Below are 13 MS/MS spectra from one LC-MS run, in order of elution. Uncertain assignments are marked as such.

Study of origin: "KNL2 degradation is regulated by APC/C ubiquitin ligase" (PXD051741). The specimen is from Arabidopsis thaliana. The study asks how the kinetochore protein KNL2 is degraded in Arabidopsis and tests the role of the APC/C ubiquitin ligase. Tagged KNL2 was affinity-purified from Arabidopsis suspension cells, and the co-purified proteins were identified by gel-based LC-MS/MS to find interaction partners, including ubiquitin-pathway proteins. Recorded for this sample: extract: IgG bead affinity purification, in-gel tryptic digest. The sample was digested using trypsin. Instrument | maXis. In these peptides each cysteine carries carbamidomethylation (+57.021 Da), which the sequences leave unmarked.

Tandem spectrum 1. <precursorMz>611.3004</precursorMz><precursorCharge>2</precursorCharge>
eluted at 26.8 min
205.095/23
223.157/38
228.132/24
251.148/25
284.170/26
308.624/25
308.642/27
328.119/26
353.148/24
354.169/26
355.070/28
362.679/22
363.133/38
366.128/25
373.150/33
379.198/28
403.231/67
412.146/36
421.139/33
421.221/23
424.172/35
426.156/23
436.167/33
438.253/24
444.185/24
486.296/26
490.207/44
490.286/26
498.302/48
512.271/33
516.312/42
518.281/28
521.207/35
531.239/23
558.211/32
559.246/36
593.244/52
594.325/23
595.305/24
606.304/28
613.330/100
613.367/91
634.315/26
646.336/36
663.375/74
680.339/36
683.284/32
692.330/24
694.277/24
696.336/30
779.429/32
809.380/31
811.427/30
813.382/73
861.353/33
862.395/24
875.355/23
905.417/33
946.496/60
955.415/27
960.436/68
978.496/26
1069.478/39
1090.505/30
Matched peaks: y2 +HK = 284.17; y4 +TL = 498.30; y5 +D = 613.33; y8 +SFV = 946.50; b3 +M(ox)QS = 363.13
ID: M(ox)QSFVDTLHK, probability 90%

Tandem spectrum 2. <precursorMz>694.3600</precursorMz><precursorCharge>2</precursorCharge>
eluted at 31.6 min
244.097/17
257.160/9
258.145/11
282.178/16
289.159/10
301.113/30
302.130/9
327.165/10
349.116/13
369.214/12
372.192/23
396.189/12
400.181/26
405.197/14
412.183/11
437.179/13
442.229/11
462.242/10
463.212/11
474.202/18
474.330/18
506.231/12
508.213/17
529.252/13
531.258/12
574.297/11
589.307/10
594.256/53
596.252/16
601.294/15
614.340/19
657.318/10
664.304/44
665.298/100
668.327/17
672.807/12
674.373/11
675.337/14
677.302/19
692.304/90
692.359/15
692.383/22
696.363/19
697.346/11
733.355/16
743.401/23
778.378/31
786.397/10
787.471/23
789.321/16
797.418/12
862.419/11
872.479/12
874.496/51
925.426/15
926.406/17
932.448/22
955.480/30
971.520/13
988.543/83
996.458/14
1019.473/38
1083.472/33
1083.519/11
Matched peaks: y4 = 474.33; y7 +GQQ = 787.47; y8 +S = 874.50; y9 +N = 988.54; b3 +DAN = 301.11; b4 +V = 400.18; y9-NH3 = 971.52
ID: DANVNSGQQLLTK, probability 90%

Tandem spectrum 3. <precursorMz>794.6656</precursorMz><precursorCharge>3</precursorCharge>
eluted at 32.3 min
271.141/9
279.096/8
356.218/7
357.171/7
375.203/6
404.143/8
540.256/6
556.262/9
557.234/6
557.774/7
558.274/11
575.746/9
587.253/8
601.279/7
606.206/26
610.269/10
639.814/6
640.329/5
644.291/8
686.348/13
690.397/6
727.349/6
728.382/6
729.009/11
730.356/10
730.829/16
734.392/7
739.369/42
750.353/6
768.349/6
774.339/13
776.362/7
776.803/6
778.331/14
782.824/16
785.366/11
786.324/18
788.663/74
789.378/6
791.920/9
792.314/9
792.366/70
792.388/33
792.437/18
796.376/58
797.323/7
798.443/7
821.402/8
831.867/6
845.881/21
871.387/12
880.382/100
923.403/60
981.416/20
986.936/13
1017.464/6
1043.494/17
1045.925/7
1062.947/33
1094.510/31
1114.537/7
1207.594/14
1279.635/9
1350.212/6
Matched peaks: y8 = 1017.46; y9 +P = 1114.54; y9^2 = 557.77; y10^2 +S = 601.28; y13^2 +GDS = 730.83; y14^2 +S = 774.34; y15^2 +D = 831.87; y16^2 +P = 880.38; y18^2 +DS = 981.42; y19^2 +Y = 1062.95; y16-H2O^2 = 871.39; b3-NH3 = 404.14; b5-NH3 = 606.21; parent-H2O^3 = 788.66
ID: QEYDSPDSGDSSPPHSCFIEK, probability 90%

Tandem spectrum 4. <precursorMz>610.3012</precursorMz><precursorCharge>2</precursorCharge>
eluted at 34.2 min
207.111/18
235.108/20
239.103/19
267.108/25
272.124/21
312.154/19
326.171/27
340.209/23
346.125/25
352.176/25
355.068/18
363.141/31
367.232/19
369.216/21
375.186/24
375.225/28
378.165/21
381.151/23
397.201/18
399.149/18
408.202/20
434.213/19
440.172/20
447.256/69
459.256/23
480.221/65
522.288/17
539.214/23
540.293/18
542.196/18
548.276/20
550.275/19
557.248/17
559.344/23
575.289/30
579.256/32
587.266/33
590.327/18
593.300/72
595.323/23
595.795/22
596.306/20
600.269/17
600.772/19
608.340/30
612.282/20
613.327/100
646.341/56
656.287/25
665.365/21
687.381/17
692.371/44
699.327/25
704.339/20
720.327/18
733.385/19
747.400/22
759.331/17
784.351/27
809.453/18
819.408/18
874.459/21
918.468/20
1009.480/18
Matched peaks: y2 +GY = 239.10; b2 +EH = 267.11; b3 +N = 381.15; b4 +V = 480.22; b5 +L = 593.30; b6 +V = 692.37; b3-H2O = 363.14; b5-H2O = 575.29
ID: EHNVLVSTTGY, probability 99%
Protein: Kinesin-like protein KIN-13B (KIN13B, Q940Y8)

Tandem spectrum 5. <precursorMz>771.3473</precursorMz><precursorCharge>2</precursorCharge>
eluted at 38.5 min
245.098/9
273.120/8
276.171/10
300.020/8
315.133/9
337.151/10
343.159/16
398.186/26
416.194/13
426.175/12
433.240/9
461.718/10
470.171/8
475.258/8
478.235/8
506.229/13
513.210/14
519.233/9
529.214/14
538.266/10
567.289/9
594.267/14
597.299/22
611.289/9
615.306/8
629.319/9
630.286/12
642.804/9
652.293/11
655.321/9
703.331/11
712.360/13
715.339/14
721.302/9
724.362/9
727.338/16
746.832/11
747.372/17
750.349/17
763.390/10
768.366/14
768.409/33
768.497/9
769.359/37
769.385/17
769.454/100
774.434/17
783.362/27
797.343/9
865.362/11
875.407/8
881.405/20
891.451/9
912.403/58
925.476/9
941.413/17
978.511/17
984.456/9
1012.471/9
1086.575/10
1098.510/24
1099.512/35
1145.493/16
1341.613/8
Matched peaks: y5 = 597.30; y7 +AD = 783.36; y8 +E = 912.40; y10 +SV = 1098.51; y11^2 +W = 642.80; y12 +G = 1341.61; b6 = 630.29; b4-H2O = 426.18; b5-H2O = 513.21
ID: EAGWSVEADGTTYR, probability 90%

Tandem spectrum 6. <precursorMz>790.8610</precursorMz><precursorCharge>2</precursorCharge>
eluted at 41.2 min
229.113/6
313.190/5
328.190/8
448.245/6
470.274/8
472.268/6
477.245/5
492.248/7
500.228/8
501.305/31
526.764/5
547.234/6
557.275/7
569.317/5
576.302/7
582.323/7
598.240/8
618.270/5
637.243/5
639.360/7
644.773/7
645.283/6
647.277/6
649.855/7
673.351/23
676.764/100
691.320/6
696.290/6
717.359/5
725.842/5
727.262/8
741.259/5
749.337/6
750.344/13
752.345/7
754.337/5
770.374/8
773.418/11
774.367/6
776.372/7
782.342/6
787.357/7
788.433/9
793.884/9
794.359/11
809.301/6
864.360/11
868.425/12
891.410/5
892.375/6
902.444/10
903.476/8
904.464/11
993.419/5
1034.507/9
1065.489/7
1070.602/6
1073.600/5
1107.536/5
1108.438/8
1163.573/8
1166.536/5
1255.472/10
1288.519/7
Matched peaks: y5 = 501.31; y7 +GD = 673.35; y9 +MV = 903.48; y10 +M = 1034.51; b7 = 809.30; parent-NH3^2 = 782.34
ID: GDINM(ox)MMVGDPSVAK, probability 80%; else GDINMM(ox)MVGDPSVAK, probability 5%
The doubt is over which residue is modified.

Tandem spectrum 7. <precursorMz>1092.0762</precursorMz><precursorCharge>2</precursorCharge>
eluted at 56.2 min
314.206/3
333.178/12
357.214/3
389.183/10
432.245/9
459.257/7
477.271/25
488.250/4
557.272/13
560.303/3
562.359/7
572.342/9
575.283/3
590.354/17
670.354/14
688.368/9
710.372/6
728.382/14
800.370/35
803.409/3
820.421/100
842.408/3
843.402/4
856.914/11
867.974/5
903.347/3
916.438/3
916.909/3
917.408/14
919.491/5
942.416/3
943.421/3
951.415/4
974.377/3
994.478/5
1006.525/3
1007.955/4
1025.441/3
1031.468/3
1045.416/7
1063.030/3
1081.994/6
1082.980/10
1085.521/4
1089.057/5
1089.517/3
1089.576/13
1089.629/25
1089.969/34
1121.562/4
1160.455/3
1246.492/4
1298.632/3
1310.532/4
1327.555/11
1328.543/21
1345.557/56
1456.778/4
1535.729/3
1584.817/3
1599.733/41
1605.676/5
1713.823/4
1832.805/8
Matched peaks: y4 = 432.25; y16 = 1584.82; b4 = 357.21; b7 +IEE = 728.38; b7-H2O = 710.37
ID: LAATIEEPPALELASSASGEVK, probability 60%

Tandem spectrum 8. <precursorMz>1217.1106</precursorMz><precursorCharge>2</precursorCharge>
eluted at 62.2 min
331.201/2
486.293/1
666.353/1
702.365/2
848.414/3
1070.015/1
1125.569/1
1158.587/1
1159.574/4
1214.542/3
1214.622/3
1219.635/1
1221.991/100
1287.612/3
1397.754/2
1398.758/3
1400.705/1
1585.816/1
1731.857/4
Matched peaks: y3 +PSK = 331.20; y8 = 848.41; y11 +PNV = 1158.59; y12 +E = 1287.61; y13 +L = 1400.71; y16 +PSF = 1731.86; b5 = 486.29; b7 +SE = 702.37; b15 = 1585.82
ID: ALTSLSEPSFLEPNVPDSFAPSK, probability 90%

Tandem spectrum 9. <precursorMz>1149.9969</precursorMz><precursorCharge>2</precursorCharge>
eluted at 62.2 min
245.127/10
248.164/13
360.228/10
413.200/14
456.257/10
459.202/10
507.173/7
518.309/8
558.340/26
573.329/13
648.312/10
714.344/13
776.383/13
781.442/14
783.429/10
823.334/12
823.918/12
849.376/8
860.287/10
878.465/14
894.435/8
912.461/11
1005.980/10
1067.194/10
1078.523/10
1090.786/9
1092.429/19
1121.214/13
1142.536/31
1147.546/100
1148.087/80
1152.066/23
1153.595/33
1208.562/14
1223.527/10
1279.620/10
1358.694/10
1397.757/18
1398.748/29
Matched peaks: y5 = 558.34; y9 = 1078.52; b4 = 413.20; b9 = 1092.43
ID: SPIDEEYEEEEDEFAQLAR, probability 60%

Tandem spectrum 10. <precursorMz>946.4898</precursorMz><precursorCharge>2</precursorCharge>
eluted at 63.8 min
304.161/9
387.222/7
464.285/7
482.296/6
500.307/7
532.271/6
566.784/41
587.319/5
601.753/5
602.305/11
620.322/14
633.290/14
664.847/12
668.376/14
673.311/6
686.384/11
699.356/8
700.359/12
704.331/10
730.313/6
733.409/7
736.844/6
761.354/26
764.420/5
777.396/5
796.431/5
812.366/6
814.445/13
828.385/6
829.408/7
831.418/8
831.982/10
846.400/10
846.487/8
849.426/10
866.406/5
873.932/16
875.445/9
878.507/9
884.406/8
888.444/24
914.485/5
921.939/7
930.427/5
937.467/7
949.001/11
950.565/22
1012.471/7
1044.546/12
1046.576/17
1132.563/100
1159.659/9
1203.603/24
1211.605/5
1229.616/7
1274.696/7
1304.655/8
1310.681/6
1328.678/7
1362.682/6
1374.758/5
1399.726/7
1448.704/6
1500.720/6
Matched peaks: y6 = 620.32; y7 +L = 733.41; y8 +L = 846.49; y10 +AE = 1046.58; y11 +I = 1159.66; y13 +TN = 1374.76; b8 = 846.40; y6-H2O = 602.31; y17-NH3^2 = 888.44; b8-H2O = 828.39; parent-CH4SO^2 = 914.49; parent-H2O^2 = 937.47
ID: VEAM(ox)ATNIAELLGESLSK, probability 90%

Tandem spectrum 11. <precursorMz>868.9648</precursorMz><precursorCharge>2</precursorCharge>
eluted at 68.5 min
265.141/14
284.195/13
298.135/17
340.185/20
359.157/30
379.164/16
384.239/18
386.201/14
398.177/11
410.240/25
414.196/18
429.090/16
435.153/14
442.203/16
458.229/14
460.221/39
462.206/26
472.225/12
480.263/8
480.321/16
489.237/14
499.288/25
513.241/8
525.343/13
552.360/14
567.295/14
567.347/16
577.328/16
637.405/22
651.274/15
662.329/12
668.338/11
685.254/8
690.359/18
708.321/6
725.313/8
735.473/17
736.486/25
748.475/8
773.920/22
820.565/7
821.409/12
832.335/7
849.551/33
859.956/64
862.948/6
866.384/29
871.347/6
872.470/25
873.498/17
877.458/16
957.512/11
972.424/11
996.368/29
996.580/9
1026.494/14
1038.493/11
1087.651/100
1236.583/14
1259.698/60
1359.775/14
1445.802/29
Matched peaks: y6 = 748.48; y9 +PIE = 1087.65; y11 +GD = 1259.70; y13 +SV = 1445.80; b3 +QYS = 379.16; b4-H2O = 460.22; b9-NH3 = 972.42; parent-H2O^2 = 859.96; int(PIE) = 340.19; int(SVGD) = 359.16
ID: QYSVGDPIEFVLLTR, probability 90%

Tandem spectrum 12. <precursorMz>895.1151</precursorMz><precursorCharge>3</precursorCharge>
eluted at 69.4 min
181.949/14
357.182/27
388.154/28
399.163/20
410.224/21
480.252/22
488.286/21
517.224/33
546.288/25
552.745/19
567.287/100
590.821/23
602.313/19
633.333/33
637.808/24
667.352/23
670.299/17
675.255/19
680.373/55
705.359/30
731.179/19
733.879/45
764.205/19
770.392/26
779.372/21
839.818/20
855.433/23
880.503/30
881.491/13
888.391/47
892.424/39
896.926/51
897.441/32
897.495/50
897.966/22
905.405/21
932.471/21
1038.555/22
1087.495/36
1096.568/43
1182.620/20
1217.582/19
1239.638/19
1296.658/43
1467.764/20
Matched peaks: y4 = 480.25; y5 +S = 567.29; y6 +I = 680.37; y8 +SL = 880.50; y10 +GT = 1038.56; y12 +SG = 1182.62; y13 +G = 1239.64; y14 +G = 1296.66; y16^2 +GL = 733.88; b8 = 905.41; b12 = 1217.58
ID: QAFEDNSLAGAIGLGGSGGTSLISSAFR, probability 90%

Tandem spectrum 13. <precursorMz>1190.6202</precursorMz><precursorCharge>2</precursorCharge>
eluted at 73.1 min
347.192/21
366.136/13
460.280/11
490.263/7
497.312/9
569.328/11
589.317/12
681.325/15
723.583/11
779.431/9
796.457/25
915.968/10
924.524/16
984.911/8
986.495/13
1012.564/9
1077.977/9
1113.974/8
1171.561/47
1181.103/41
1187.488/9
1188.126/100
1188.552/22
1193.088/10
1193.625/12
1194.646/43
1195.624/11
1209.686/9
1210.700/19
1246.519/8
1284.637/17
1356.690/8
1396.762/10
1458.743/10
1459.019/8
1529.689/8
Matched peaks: y3 +EAK = 347.19; y4 +I = 460.28; y5 +E = 589.32; y8 +YYA = 986.50; y10 +GQ = 1171.56; y11 +L = 1284.64; b5 = 569.33; b7 +NL = 796.46; b8 +Q = 924.52; b11 +TAL = 1209.69; b7-NH3 = 779.43
ID: NVELLNLQTALGQYYAEIEAK, probability 90%